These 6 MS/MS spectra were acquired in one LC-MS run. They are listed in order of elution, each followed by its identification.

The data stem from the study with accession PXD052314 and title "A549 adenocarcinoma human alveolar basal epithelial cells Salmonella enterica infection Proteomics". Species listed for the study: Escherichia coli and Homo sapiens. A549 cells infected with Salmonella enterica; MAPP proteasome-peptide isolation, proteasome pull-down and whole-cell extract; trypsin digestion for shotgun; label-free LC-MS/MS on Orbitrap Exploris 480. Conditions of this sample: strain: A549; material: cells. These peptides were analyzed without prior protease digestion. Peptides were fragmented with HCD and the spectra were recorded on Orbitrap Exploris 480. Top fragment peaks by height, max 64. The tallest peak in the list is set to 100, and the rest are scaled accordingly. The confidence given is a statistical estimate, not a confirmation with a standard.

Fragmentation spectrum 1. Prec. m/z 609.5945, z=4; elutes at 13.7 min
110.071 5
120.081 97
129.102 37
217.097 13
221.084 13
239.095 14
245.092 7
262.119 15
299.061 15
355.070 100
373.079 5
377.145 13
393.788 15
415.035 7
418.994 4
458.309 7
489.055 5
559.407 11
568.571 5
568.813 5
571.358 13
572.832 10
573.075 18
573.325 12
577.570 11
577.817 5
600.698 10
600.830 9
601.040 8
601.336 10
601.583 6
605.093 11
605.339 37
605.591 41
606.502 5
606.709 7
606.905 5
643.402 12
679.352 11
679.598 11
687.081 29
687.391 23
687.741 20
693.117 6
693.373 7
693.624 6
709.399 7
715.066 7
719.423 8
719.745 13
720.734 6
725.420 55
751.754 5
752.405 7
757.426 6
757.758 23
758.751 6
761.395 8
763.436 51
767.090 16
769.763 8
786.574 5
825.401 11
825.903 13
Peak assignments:
* 559.407 = y4
* 786.574 = y6
* 393.788 = y6++
* 458.309 = y7++
* 571.358 = y9++
* 600.698 = y15+++
* 643.402 = y16+++
* 687.081 = y17+++
* 725.420 = y18+++
* 763.436 = y19+++
* 572.832 = y19++++
* 262.119 = b2
* 377.145 = b3
* 825.401 = b14++
* 129.102 = y1-H2O
* 245.092 = b2-NH3
* 605.093 = prec-H2O++++
* 605.339 = prec-NH3++++
* 120.081 = immonium F
* 605.591 = prec-NH3++++ isotope
* 825.903 = b14++ isotope
Matches:
* FNDMKVRKSSTPEEVKKRKK - fairly high
Species: Homo sapiens
Precursor neutral mass: 2434.349 Da

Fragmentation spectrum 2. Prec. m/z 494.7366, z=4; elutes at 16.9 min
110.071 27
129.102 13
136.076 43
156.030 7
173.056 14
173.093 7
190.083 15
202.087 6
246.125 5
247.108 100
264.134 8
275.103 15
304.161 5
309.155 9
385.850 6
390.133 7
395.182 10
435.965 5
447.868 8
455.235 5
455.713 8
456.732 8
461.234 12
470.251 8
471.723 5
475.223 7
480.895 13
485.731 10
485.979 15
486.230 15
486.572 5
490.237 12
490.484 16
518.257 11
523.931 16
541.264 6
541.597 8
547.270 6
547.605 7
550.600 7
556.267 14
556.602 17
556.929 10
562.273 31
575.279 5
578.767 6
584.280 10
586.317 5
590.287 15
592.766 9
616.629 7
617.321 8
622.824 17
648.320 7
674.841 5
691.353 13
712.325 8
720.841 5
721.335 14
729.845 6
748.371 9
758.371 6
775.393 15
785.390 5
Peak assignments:
* 190.083 = y2
* 518.257 = y5
* 617.321 = y6
* 775.393 = y8
* 456.732 = y9++
* 622.824 = y12++
* 691.353 = y13++
* 461.234 = y13+++
* 785.390 = y15++
* 523.931 = y15+++
* 562.273 = y16+++
* 616.629 = y17+++
* 729.845 = b13++
* 173.056 = y2-NH3
* 758.371 = y8-NH3
* 275.103 = b2-NH3
* 390.133 = b3-NH3
* 592.766 = b10-NH3++
* 720.841 = b13-H2O++
* 721.335 = b13-NH3++
* 264.134 = a2
* 490.237 = prec-H2O++++
* 490.484 = prec-NH3++++
* 470.251 = HGKF internal
* 110.071 = immonium H
* 136.076 = immonium Y
Matches:
* QYDSTHGKFHGTVKAENG - high
Species: Homo sapiens
Precursor neutral mass: 1974.917 Da

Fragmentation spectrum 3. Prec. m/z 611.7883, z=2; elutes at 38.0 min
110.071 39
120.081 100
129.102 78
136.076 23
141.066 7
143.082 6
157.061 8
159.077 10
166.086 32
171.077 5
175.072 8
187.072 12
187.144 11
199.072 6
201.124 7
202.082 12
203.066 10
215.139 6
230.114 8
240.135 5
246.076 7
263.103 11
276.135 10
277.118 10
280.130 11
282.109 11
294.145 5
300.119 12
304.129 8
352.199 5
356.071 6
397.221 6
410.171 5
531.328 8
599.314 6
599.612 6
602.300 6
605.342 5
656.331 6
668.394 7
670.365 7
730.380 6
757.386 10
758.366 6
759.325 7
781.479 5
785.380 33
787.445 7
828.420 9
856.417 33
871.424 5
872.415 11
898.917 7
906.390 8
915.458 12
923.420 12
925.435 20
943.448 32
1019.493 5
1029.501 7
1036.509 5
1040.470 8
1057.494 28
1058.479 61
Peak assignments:
* 166.086 = y1
* 280.130 = y2
* 923.420 = y8
* 1036.509 = y9
* 187.072 = b2
* 656.331 = b6
* 785.380 = b7
* 856.417 = b8
* 943.448 = b9
* 1057.494 = b10
* 263.103 = y2-NH3
* 906.390 = y8-NH3
* 925.435 = b9-H2O
* 1040.470 = b10-NH3
* 159.077 = a2
* 757.386 = a7
* 828.420 = a8
* 915.458 = a9
* 1029.501 = a10
* 202.082 = SN internal
* 120.081 = immonium F
Matches:
* ADIAREEASNF - high
Species: Homo sapiens
Precursor neutral mass: 1221.562 Da

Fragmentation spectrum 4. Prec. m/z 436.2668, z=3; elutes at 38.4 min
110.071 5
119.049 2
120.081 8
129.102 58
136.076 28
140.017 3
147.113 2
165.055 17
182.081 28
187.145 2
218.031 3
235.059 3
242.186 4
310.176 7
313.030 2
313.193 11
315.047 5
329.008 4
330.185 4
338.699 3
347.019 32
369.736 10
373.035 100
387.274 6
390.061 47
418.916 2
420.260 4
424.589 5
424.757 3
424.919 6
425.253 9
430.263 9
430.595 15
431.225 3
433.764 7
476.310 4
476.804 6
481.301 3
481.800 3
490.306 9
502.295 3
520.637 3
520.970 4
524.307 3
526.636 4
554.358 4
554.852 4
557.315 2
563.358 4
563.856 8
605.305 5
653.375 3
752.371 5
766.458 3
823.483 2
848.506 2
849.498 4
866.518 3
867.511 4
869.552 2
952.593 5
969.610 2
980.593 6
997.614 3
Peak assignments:
* 182.081 = y1
* 310.176 = y2
* 524.307 = y4
* 557.315 = b5
* 997.614 = b9
* 563.358 = b10++
* 653.375 = b6-NH3
* 766.458 = b7-NH3
* 866.518 = b8-H2O
* 867.511 = b8-NH3
* 433.764 = b8-H2O++
* 980.593 = b9-NH3
* 490.306 = b9-H2O++
* 554.358 = b10-H2O++
* 430.263 = prec-H2O+++
* 430.595 = prec-NH3+++
* 136.076 = immonium Y
Matches:
* QSKRGILTLKY - fairly high
Precursor neutral mass: 1305.779 Da

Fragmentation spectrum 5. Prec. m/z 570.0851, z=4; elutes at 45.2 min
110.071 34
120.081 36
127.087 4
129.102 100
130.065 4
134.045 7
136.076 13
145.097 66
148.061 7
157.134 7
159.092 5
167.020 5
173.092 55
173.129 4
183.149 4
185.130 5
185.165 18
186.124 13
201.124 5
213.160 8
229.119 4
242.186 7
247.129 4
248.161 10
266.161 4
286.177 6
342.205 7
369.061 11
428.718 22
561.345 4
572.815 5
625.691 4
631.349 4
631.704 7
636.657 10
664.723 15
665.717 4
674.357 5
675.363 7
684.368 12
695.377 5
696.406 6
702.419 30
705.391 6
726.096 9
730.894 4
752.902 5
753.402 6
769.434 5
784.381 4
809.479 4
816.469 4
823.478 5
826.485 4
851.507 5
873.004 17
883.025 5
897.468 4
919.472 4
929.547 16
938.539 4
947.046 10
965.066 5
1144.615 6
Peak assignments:
* 248.161 = y2
* 919.472 = y8
* 1144.615 = y10
* 572.815 = y10++
* 705.391 = y12++
* 769.434 = y13++
* 947.046 = y16++
* 631.704 = y16+++
* 664.723 = y17+++
* 702.419 = y18+++
* 726.096 = y19+++
* 173.092 = b2
* 286.177 = b3
* 938.539 = y16-NH3++
* 145.097 = a2
* 342.205 = LVE internal
* 110.071 = immonium H
Matches:
* TALVELLKHKPKATEEQLKT - fairly high
Species: Bos taurus
Precursor neutral mass: 2276.311 Da

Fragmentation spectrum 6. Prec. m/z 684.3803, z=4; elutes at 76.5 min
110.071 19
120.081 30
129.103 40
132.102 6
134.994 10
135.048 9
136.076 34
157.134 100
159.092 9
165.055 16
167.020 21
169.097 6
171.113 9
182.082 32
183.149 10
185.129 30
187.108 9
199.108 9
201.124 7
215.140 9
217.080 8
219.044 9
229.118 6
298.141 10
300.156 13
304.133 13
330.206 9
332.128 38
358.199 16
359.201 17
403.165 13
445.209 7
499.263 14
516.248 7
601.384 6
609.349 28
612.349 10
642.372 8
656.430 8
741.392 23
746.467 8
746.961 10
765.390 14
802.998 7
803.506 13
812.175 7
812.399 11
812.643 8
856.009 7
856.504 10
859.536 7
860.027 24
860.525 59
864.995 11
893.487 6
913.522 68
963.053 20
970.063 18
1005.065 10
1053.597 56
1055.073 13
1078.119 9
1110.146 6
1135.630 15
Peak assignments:
* 182.082 = y1
* 1005.065 = y17++
* 1053.597 = y18++
* 185.129 = b2
* 300.156 = b3
* 403.165 = b4
* 516.248 = b5
* 157.134 = a2
* 332.128 = LDC internal
* 445.209 = LDCI internal
* 136.076 = immonium Y
Matches:
* ALDCILPPTRPTDKPLRLPLQDVY - fairly high
Precursor neutral mass: 2733.492 Da